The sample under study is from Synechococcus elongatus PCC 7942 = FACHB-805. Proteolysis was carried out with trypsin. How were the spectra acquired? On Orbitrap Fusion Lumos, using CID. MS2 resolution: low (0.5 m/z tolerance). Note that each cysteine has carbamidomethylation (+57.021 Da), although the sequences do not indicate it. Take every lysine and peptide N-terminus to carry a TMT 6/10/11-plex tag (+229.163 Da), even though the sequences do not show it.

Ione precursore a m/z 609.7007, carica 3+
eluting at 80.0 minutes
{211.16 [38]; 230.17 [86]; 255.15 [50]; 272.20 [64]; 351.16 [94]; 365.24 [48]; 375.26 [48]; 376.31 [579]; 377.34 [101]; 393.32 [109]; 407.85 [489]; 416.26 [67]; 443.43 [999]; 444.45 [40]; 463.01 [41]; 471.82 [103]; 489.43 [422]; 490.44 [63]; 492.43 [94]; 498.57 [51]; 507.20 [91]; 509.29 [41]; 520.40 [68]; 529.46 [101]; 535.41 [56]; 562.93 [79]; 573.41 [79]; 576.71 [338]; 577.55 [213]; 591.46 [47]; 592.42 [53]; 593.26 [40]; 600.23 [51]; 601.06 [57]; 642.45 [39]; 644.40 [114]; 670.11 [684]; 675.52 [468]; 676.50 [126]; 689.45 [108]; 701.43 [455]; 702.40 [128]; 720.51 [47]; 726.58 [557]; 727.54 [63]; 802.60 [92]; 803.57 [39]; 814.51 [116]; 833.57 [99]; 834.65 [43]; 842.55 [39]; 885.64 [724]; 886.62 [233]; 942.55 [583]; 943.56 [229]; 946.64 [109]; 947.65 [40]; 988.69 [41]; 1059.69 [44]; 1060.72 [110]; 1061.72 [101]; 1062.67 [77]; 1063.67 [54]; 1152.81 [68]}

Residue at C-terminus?
Lysine, K.

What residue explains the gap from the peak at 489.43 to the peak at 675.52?
The residue matching the gap of 186.09 is tryptophan (W), residue mass 186.08.

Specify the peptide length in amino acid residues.
It contains 13 residues.

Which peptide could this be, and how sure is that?
GSQAAGLQPIWLK, probability 99%

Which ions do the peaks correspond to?
351.16 b6++ | 376.31 y1 | 377.34 y1 M+1 | 407.85 b7++ | 443.43 y5++ | 471.82 b8++ | 489.43 y2 | 490.44 y2 M+1 | 507.20 y6++ | 520.40 b9++ | 573.41 b4 | 576.71 b10++ | 592.42 y8++ | 644.40 b5 | 670.11 b11++ | 675.52 y3 | 676.50 y3 M+1 | 701.43 b6 | 702.40 b6 M+1 | 726.58 b12++ | 814.51 b7 | 885.64 y5 | 886.62 y5 M+1 | 942.55 b8 | 943.56 b8 M+1 | 1152.81 b10

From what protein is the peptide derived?
HAD-superfamily IA hydrolase, REG-2-like (Synpcc7942_2509, Q31K80), residues 202 to 214 (other genes whose proteins hold it: 1).